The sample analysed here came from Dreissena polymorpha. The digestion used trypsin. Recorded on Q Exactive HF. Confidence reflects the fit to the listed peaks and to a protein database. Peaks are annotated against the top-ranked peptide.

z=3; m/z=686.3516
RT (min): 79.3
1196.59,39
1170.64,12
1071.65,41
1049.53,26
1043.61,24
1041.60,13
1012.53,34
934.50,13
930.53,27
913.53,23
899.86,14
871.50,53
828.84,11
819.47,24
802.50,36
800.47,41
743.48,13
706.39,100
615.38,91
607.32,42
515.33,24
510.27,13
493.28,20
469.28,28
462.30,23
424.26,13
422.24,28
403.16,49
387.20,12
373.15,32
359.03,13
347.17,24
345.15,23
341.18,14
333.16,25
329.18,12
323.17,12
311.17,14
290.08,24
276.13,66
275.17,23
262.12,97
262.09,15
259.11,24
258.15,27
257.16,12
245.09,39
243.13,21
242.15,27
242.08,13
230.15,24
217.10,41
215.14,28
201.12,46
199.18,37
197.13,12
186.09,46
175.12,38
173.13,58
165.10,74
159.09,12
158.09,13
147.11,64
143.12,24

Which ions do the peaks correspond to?
147.11	y1 +K
275.17	y2 +Q
422.24	y3 +F
493.28	y4 +A
607.32	y5 +N
706.39	y6 +V
819.47	y7 +I
934.50	y8 +D
1049.53	y9 +D
1196.59	y10 +F
262.12	b2 +FN
333.16	b3 +A
257.16	y2-H2O
258.15	y2-NH3
245.09	b2-NH3
373.15	b4-NH3
242.15	AGI internal
347.17	AFQ internal

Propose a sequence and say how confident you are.
FNAGIETKFDDIVNAFQK (confident)

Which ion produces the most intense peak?
The peak at m/z 706.39 is the ion y6, which here means the last 6 residues (VNAFQK), charge 1+.